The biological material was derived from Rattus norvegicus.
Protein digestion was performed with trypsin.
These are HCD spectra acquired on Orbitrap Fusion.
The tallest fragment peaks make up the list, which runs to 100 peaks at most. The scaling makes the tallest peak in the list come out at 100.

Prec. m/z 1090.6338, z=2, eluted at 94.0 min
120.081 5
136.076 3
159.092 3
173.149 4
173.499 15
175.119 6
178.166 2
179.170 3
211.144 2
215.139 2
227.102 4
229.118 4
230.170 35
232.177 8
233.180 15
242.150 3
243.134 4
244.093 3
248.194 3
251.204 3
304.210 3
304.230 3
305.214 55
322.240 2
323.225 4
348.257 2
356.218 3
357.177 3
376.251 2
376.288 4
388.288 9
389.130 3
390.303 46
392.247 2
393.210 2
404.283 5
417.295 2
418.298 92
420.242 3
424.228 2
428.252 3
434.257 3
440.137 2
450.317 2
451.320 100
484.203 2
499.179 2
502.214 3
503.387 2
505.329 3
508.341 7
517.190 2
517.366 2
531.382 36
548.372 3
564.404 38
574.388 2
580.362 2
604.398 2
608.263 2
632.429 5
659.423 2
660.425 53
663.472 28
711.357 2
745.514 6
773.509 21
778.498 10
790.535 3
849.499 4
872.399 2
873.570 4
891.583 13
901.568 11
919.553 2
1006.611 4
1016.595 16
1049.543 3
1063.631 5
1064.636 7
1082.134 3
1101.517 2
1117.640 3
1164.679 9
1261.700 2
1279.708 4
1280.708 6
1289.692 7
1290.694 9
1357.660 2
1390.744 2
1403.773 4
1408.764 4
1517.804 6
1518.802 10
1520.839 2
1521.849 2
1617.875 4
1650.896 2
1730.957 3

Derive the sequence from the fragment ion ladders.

Precursor neutral mass is 2179.253 Da (m/z 1090.6338, charge state 2+).

y series, C-terminal residue first, counted from water plus a proton (19.018):
y1 451.320: +432.302 = K(+304.21)
y2 564.404: +113.084 = L/I
y3 663.472: +99.068 = V
y4 778.498: +115.026 = D
y5 891.583: +113.085 = L/I
y6 1006.611: +115.028 = D
y7 1063.631: +57.020 = G
y8 1164.679: +101.048 = T
y9 1279.708: +115.029 = D
y11 1520.839: +241.131 = a mass that would fit L/I + Q
Gap from the last y ion to MH+: 659.42 = residues left unassigned

b fragments, read from the N-terminus, starting with one proton (1.007):
b1 418.298: +417.291 = L/I with the terminal +304.21
b2 531.382: +113.084 = L/I
b3 660.425: +129.043 = E
b4 773.509: +113.084 = L/I
b5 901.568: +128.059 = Q
b6 1016.595: +115.027 = D
b7 1117.640: +101.045 = T
b9 1289.692: +172.052 = a mass that would fit D + G
b11 1517.804: +228.112 = a mass that would fit D + L/I, or E + V, or M + P
Whole peptide (MH+, less water) minus the last b ion: 644.45 = residues left unassigned

Calculated mass 2179.260 Da; matched peptide (tmtpro)-ILELQDTGDLDVLK(tmtpro). The mass differences alone cannot distinguish L from I.

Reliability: 99%
Identified fragments:
- 451.320: y1+
- 564.404: y2+
- 663.472: y3+
- 778.498: y4+
- 891.583: y5+
- 1006.611: y6+
- 1063.631: y7+
- 1164.679: y8+
- 1279.708: y9+
- 1520.839: y11+
- 418.298: b1+
- 531.382: b2+
- 660.425: b3+
- 773.509: b4+
- 901.568: b5+
- 1016.595: b6+
- 1117.640: b7+
- 1289.692: b9+
- 1517.804: b11+
- 873.570: y5-H2O+
- 1261.700: y9-H2O+
- 1390.744: y10-NH3+
- 390.303: a1+
- 503.387: a2+
- 632.429: a3+
- 745.514: a4+
- 1082.134: prec-NH3++
- 215.139: LE-CO internal
- 229.118: DL internal
- 242.150: LQ internal
- 243.134: LE internal
- 244.093: QD internal
- 356.218: LEL internal
- 357.177: LQD internal
- 389.130: DTGD internal
- 305.214: cleaved tag
- 1064.636: y7+ M+1
- 1280.708: y9+ M+1
- 1290.694: b9+ M+1
- 1518.802: b11+ M+1
- 1521.849: y11+ M+1